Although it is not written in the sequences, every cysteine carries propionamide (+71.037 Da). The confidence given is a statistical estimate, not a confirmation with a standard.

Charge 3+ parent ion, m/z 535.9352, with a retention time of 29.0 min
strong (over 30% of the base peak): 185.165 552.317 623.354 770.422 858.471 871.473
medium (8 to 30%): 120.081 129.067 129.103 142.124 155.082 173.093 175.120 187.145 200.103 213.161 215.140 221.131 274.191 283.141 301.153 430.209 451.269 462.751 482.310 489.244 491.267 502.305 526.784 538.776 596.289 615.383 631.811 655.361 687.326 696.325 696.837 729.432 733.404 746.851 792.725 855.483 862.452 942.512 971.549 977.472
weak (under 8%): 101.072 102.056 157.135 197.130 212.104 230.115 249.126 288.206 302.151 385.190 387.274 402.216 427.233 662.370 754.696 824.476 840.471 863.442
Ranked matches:
* LTEADVDEAMKEVR (confidence 99%)
Modifications: none | Chemical formula: C66H112N18O26S | Precursor mass error: +7.6 ppm | Bonds covered: 11 of 13 | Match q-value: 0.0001 | Measured neutral mass: 1604.784 Da | Order not fixed by the main ion series: M10-E12
Peaks accounted for:
imm(E)	102.06
y1	175.12
a2	187.15
b2-H2O	197.13
b2	215.14
y2	274.19
y8 2+	489.24
y9 2+	538.78
y10 2+	596.29
y11 2+	631.81
y5	662.37
y12-H2O 2+	687.33
y12 2+	696.33
y6	733.40
y13 2+	746.85
y7	862.45
y8	977.47

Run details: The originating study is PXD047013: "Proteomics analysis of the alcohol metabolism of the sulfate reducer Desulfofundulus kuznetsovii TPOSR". Derived from Desulfofundulus sp. TPOSR. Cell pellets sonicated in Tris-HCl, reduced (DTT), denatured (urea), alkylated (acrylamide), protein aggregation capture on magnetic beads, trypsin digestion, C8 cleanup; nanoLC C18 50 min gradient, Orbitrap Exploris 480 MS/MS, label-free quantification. The sample: strain: TPOSR (DSM 110707); genome: GCF_011393055.1; material: cells; treatment: lactate (20 mM) as electron donor; time: mid-exponential phase. Digestion enzyme: trypsin. MS instrument: Orbitrap Exploris 480 | fragmentation: HCD.